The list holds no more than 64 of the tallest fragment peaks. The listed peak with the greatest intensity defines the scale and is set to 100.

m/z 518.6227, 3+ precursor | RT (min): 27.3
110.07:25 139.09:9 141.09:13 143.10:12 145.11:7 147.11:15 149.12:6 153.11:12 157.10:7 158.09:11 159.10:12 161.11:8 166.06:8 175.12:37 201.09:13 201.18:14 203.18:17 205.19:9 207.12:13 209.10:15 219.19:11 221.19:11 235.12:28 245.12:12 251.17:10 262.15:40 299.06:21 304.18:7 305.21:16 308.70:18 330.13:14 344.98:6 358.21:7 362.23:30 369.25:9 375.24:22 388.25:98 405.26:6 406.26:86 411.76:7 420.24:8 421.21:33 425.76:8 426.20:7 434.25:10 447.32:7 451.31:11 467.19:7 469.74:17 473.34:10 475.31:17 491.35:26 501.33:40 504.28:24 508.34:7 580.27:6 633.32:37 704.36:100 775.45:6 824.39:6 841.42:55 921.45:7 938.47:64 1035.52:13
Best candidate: [iTRAQ8plex]-TLPPHAEELSR (high, 99%)
Modified residues: an iTRAQ 8-plex tag on the N-terminus; Precursor mass error: -3.4 ppm; Bonds covered: 10 of 10; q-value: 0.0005; Peptide ends: one end was not made by the enzyme; Residues the ladder does not order: none
Assigned peaks: 110.07 [imm(H)], 158.09 [y1-NH3], 175.12 [y1], 201.09 [AE internal], 207.12 [PH-CO internal], 209.10 [HA internal], 235.12 [PH internal], 245.12 [y2-NH3], 262.15 [y2], 330.13 [AEE internal], 358.21 [y3-NH3], 375.24 [y3], 406.26 [b1], 421.21 [y7²⁺], 425.76 [b5²⁺], 467.19 [HAEE internal], 469.74 [y8²⁺], 491.35 [a2], 501.33 [b2-H2O], 504.28 [y4], 633.32 [y5], 704.36 [y6], 824.39 [y7-NH3], 841.42 [y7], 921.45 [y8-NH3], 938.47 [y8], 1035.52 [y9]

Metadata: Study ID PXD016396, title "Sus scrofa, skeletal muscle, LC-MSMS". Material from Sus scrofa domesticus was analysed. Conditions of this sample: run type: fraction series; strain: Duroc x Landrace x Large White crossbred; material: longissimus dorsi skeletal muscle; multiplexed diets: control (1.31% lysine), lysine deficiency (0.83% lysine), lysine rescue, pooled reference; fraction: 10. Cleaved with trypsin. Precursors were fragmented using HCD; instrument: Orbitrap Fusion.